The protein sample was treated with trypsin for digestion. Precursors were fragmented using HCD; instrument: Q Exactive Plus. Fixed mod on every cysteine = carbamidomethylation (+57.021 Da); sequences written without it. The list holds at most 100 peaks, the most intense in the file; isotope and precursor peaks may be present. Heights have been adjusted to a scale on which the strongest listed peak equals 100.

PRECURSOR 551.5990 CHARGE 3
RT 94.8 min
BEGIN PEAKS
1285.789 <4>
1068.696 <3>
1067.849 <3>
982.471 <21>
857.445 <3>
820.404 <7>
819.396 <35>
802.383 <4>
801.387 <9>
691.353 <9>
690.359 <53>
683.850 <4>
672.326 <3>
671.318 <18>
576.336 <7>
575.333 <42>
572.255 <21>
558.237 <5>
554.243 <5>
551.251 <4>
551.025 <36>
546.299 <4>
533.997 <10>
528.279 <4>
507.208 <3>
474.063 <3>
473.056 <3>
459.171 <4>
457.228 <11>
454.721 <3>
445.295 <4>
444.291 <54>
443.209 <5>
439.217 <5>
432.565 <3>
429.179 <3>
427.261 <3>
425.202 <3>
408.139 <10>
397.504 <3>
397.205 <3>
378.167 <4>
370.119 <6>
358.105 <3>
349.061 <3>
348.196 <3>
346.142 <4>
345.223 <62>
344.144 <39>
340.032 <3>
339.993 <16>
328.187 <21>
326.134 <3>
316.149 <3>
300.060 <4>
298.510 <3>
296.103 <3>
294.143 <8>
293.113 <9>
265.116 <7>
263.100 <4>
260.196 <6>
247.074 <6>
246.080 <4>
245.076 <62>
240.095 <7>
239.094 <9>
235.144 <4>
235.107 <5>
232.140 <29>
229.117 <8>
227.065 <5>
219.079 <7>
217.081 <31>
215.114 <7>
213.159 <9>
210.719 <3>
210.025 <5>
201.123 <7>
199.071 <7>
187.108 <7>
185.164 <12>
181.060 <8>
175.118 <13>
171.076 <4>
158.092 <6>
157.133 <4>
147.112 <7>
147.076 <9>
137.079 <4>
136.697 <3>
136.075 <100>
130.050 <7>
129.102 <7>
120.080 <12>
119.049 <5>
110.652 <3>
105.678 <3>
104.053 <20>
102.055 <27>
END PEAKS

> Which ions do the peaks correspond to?
y_1 (175.118), y_2 (232.140), y_3 (345.223), y_4 (444.291), y_5 (575.333), y_6 (690.359), y_7 (819.396), y_8 (982.471), b_2 (245.076), b_3 (344.144), b_4 (457.228), b_5 (572.255), b_6 (671.318), y_1-17 (158.092), y_2-17 (215.114), y_4-17 (427.261), y_7-18 (801.387), b_2-18 (227.065), b_3-18 (326.134), b_4-18 (439.217), b_5-18 (554.243), a_2 (217.081), a_3 (316.149), internal-VL-28 (185.164), internal-EV-28 (201.123), internal-VL (213.159), internal-DM-28 (219.079), internal-EV (229.117), internal-DM (247.074), internal-YE-28 (265.116), internal-YE (293.113), internal-VLD (328.187), internal-DMV (346.142), internal-DVY (378.167), internal-YED (408.139), internal-DVYE (507.208), immonium E (102.055), immonium M (104.053), immonium Y (136.075), immonium Y M+1 (137.079), b_2 M+1 (246.080), y_4 M+1 (445.295), y_5 M+1 (576.336), b_6 M+1 (672.326), y_7 M+1 (820.404)

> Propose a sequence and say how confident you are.
- DEVLDVYEDMVLGR, 0.99